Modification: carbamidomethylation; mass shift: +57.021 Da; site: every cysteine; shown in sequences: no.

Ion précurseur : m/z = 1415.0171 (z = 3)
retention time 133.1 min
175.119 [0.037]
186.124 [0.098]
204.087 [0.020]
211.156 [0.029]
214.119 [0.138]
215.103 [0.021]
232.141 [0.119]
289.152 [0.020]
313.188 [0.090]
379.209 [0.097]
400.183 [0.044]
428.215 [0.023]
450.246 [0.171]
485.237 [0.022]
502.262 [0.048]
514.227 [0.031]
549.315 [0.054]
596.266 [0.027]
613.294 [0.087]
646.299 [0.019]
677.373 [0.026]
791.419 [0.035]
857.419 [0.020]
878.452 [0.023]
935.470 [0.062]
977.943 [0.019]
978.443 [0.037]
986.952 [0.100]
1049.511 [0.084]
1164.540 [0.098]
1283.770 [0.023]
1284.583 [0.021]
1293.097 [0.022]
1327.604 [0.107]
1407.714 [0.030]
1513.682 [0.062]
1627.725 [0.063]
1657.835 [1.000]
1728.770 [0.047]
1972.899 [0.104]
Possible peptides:
* RWRQIRN[Deamidated]MVNFRNVVDGQPFTNWYDNGSNQVAFGR (very low, 20%)
* RWRQIRNMVN[Deamidated]FRNVVDGQPFTNWYDNGSNQVAFGR (very low, 15%)
* RWRQIRNMVNFRN[Deamidated]VVDGQPFTNWYDNGSNQVAFGR (very low, 15%)
* RWRQ[Deamidated]IRNMVNFRNVVDGQPFTNWYDNGSNQVAFGR (very low, 15%)
* other (very low, 35%)
Neutral mass: 4242.029 Da
Peak assignments (best match): [(175.119, "y1"), (232.141, "y2"), (379.209, "y3"), (450.246, "y4"), (549.315, "y5"), (677.373, "y6"), (791.419, "y7"), (878.452, "y8"), (935.470, "y9"), (1049.511, "y10"), (1164.540, "y11"), (1327.604, "y12"), (1513.682, "y13"), (1627.725, "y14"), (1728.770, "y15"), (1972.899, "y17"), (986.952, "y17(2+)"), (1293.097, "y23(2+)"), (977.943, "y17-18(2+)"), (978.443, "y17-17(2+)"), (1284.583, "y23-17(2+)"), (186.124, "internal VN-28"), (214.119, "internal VN"), (215.103, "internal VD"), (313.188, "internal NVV"), (400.183, "internal VDGQ"), (428.215, "internal NVVD"), (646.299, "internal PFTNW")]

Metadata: The sample is from Homo sapiens. Sample details: material: stimulated saliva; extract: LysC and trypsin digest; method: nano-LC C18 reversed phase, Q Exactive HF, top12 DDA HCD. Precursors were fragmented using HCD.